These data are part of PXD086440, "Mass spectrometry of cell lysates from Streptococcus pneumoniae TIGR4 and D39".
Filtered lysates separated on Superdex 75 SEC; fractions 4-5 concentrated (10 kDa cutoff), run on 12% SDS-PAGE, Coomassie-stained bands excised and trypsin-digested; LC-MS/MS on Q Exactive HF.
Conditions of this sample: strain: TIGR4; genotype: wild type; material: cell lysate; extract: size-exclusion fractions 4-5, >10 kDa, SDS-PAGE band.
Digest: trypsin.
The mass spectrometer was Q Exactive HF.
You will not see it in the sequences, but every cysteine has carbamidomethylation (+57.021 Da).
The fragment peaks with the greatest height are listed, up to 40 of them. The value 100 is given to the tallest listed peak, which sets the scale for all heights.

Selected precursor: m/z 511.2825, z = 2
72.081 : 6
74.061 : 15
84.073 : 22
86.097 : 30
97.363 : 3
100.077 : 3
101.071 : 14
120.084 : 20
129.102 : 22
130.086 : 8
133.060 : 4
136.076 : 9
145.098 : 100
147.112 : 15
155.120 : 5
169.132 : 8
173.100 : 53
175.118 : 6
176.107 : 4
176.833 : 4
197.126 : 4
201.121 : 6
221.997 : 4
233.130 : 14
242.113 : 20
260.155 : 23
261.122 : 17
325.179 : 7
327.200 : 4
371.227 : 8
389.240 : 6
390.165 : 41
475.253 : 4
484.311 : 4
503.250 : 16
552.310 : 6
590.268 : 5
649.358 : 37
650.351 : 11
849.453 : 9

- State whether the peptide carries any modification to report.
  No reportable modification.

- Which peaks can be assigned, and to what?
  74.061 [a1]; 86.097 [imm. L/I]; 129.102 [y1-H2O]; 130.086 [y1-NH3]; 136.076 [imm. Y]; 145.098 [a2]; 147.112 [y1]; 233.130 [internal-PY-CO]; 242.113 [b3-H2O]; 261.122 [internal-PY]; 325.179 [y5^2]; 371.227 [y3-H2O]; 389.240 [y3]; 390.165 [internal-PYE]; 503.250 [internal-LPYE]; 552.310 [y4]; 649.358 [y5]

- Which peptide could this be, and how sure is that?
  TASLPYELK (95%)